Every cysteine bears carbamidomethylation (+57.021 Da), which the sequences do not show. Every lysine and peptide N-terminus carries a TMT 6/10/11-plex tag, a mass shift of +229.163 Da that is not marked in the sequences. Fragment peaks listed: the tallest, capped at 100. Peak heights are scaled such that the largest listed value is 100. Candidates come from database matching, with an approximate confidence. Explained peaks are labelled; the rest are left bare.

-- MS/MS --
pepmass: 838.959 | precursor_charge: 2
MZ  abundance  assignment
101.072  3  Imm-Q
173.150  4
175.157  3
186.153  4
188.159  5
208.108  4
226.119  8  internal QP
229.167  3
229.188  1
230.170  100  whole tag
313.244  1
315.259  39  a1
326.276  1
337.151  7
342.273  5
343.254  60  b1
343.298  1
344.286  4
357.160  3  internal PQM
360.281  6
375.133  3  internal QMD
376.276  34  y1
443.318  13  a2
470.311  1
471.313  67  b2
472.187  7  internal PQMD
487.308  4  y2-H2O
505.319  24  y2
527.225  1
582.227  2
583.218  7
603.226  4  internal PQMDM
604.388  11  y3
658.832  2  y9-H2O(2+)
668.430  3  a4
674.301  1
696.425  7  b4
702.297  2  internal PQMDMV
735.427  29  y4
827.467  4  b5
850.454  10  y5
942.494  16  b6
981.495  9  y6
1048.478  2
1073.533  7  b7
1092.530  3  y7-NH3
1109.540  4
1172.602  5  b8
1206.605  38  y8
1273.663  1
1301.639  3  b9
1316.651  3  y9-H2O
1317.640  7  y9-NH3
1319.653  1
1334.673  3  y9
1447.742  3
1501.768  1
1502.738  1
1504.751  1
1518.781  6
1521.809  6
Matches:
1) IQPQMDMVEK (99%)
Mods: only the fixed ones | Calculated monoisotopic mass: 1675.9043 Da | Intensity explained: 86% | Bonds covered: 8 of 9 | Taxon: Homo sapiens | Stretches of unproven order: P3-Q4

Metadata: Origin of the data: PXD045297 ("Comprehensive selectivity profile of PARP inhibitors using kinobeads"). The sample was obtained from Homo sapiens. Cleaved with trypsin.